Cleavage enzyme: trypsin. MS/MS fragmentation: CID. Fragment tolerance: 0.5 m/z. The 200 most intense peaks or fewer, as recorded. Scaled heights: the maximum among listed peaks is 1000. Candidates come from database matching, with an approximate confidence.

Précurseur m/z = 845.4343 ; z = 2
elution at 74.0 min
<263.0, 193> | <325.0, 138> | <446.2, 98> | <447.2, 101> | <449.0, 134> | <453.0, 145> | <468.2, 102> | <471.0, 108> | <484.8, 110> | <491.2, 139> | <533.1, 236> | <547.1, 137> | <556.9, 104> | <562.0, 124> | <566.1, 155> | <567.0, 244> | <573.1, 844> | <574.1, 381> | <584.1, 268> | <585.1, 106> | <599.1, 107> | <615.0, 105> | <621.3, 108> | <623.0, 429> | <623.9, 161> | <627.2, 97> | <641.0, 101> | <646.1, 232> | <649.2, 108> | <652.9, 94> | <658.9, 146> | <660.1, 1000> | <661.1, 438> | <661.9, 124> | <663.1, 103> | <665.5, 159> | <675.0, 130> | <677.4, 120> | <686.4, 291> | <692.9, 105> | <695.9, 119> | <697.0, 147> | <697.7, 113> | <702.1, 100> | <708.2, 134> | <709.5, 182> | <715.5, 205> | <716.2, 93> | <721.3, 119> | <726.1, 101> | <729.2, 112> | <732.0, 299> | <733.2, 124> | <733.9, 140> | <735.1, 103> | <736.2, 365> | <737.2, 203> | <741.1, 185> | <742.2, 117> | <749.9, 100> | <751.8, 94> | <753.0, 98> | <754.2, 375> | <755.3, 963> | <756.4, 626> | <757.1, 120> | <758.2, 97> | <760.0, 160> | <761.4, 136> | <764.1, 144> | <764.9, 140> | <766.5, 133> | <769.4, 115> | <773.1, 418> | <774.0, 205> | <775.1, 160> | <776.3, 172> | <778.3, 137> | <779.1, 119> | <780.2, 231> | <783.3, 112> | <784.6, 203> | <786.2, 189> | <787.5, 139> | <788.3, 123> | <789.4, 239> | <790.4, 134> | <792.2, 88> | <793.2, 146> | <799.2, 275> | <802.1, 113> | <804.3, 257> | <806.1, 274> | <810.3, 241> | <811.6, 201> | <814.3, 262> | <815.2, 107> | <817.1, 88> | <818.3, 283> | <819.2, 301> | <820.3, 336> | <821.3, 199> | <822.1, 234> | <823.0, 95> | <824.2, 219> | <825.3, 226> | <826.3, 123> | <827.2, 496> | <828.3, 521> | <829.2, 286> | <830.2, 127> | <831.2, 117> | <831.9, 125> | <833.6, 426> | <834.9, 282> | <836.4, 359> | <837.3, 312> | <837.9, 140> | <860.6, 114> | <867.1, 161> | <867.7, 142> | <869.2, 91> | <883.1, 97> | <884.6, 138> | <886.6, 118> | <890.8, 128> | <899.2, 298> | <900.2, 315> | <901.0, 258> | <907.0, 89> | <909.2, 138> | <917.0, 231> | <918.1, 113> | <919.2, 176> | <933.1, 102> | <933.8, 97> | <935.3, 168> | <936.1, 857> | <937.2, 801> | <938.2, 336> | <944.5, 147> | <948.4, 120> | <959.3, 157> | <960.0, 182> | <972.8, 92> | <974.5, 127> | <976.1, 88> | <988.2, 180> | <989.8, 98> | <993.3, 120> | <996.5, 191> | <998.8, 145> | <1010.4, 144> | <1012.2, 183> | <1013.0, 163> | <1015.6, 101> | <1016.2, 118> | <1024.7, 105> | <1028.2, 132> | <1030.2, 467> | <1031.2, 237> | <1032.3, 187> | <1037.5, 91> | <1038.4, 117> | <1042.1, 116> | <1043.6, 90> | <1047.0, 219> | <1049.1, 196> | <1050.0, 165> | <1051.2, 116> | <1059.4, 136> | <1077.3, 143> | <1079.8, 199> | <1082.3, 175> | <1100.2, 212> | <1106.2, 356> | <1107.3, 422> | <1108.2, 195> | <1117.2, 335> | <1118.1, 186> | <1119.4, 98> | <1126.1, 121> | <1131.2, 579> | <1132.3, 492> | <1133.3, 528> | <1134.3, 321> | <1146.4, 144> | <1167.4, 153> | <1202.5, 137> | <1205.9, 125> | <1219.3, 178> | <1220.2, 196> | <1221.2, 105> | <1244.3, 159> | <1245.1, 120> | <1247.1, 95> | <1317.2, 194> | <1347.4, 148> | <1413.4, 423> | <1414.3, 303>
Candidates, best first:
1. EGGVQLGIYLSPWDR, strong
2. NGGLELGLYLSPWDR, very weak
Modified residues: none
Calculated monoisotopic mass: 1688.8522 Da
Mass error: +1.1 ppm
Intensity explained: 24%
Stretches of unproven order: E1-V4, P12-R15
Peaks accounted for (best match):
y5 660.1
y7 936.1
y4 573.1
b10 1030.2
y5+i 661.1
b7-H2O 623.0
y6 773.1
y4+i 574.1
b8 754.2
b8-H2O 736.2
precursor-H2O(2+) 836.4
y9 1106.2
b11 1117.2
b9-H2O 899.2
b6 584.1
b6-NH3 567.0
b10+i 1031.2
y6+i 774.0
b8-H2O+i 737.2
y8 1049.1
b11+i 1118.1
y10 1219.3
y8+i 1050.0
b7-H2O+i 623.9
b6-H2O 566.1
y11 1347.4
b5-H2O 453.0
b5 471.0
b6+i 585.1
b7 641.0